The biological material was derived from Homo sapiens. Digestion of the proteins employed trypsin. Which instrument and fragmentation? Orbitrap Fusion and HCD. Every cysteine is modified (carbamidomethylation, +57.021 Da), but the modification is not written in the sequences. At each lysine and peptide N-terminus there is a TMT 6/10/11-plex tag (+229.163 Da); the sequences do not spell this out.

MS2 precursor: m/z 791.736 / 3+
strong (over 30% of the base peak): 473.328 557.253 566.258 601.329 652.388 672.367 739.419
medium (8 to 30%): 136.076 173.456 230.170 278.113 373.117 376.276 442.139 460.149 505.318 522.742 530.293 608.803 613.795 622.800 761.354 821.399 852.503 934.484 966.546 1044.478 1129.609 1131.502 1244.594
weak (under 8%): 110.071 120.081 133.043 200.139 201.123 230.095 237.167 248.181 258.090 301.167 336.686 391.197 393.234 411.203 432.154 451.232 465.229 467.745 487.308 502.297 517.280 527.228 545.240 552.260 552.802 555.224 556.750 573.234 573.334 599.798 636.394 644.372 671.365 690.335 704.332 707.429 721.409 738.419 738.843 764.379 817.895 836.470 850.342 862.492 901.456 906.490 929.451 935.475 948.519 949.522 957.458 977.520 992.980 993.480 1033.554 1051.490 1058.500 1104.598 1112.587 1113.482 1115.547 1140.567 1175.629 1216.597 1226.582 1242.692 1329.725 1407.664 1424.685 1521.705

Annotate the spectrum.
- 110.071: immonium H
- 120.081: immonium F
- 133.043: immonium C(cam)
- 136.076: immonium Y
- 201.123: internal SI
- 230.095: internal PC-28
- 230.170: tag ion
- 258.090: internal PC
- 278.113: internal YN
- 301.167: b3(2+)
- 336.686: b4(2+)
- 373.117: internal PCN[Deamidated]
- 376.276: y1
- 391.197: internal IYN
- 393.234: b1
- 460.149: internal PCN[Deamidated]S
- 465.229: b6(2+)
- 487.308: y2-18
- 502.297: a2
- 505.318: y2
- 522.742: b7(2+)
- 530.293: b2
- 557.253: b8-18(2+)
- 566.258: b8(2+)
- 573.234: internal PCN[Deamidated]SI
- 573.334: a3
- 601.329: b3
- 613.795: b9-18(2+)
- 622.800: b9(2+)
- 644.372: a4
- 652.388: y3
- 672.367: b4
- 704.332: b10(2+)
- 721.409: y4-18
- 739.419: y4
- 761.354: b11(2+)
- 817.895: b12(2+)
- 852.503: y5
- 901.456: a6
- 929.451: b6
- 949.522: y6-17
- 966.546: y6
- 1044.478: b7
- 1112.587: y7-17
- 1129.609: y7
- 1131.502: b8
- 1216.597: a9
- 1226.582: b9-18
- 1242.692: y8
- 1244.594: b9
- 1329.725: y9
- 1407.664: b10
- 1521.705: b11

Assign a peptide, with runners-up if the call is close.
YHAAPCN[Deamidated]SIYNISFEK - near certain

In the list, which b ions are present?
b1, b2, b3, b4, b6, b7, b8, b9, b10, b11 and b12.

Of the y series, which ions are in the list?
y1, y2, y3, y4, y5, y6, y7, y8 and y9.